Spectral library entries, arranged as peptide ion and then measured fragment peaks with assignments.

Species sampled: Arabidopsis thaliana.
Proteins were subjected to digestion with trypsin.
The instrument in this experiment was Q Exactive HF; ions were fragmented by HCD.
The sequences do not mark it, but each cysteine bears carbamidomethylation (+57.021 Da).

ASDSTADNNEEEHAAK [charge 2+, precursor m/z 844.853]
129.103	26 <y1-H2O>
130.087	20 <y1-NH3>
131.081	23 <a2>
145.050	19
147.112	53 <y1>
159.076	20 <b2>
209.745	60
209.772	82
209.790	49
218.151	73 <y2>
235.579	13
242.114	20
256.092	25 <b3-H2O>
272.664	15
274.103	28 <b3>
289.187	57 <y3>
290.097	15 <int. SDS>
301.949	55
302.257	13
343.126	20 <b4-H2O>
361.138	19 <b4>
426.163	32
426.246	69 <y4>
444.171	66 <b5-H2O>
462.180	20 <b5>
497.196	19
538.884	13
555.289	32 <y5>
684.333	28 <y6>
771.726	16
809.344	20 <y15²⁺>
813.371	25 <y7>
835.856	49 <p-H2O²⁺>
836.347	33 <p-NH3²⁺>
927.410	23 <y8>
1041.465	80 <y9>
1156.484	100 <y10>
1227.518	73 <y11>
1309.487	15
1328.575	48 <y12>
Match probability: 99%

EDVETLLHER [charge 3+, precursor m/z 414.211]
102.055	20 <a1>
110.071	23 <imm H>
120.081	11
136.075	10
175.119	20 <y1>
181.060	38
187.108	16
187.144	49 <int. TL-CO>
199.072	18
201.122	10
213.088	12
215.139	15 <int. TL>
224.968	16
227.066	18 <b2-H2O>
276.880	17
277.656	20 <y4²⁺>
278.980	100
292.996	22
298.139	36
301.971	64
304.161	40 <y2>
305.211	10
319.256	12
335.970	9
336.052	89
336.880	44
354.893	14
431.229	11
440.237	61 <y7-H2O²⁺>
441.220	91 <y3>
449.243	18 <y7²⁺>
518.560	10
531.587	11
554.306	100 <y4>
667.390	42 <y5>
768.442	12 <y6>
864.356	13
977.030	12
Match probability: 99%

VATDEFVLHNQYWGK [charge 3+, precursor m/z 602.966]
102.055	19 <imm E>
110.072	21 <imm H>
120.081	44 <imm F>
129.102	21 <y1-H2O>
130.066	11
130.086	10 <y1-NH3>
136.076	17 <imm Y>
143.118	100 <a2>
147.112	19 <y1>
159.091	22 <imm W>
171.113	69 <b2>
173.092	11 <int. AT>
189.087	11 <int. TD-CO>
199.071	17 <int. TD-H2O>
204.134	49 <y2>
208.737	20
217.082	32 <int. TD>
245.077	11 <int. DE>
345.683	10
346.124	21 <int. TDE>
390.214	30 <y3>
423.198	16
493.190	13 <int. TDEF>
522.267	42
550.229	17
621.335	25
646.332	15 <y10²⁺>
679.270	18
690.357	17
710.852	14 <y11²⁺>
768.368	11 <y12²⁺>
795.377	21 <y6>
818.892	32 <y13²⁺>
826.340	31
837.411	14
854.409	19 <y14²⁺>
897.374	17
932.439	37 <y7>
1045.522	35 <y8>
1144.591	10 <y9>
Match probability: 99%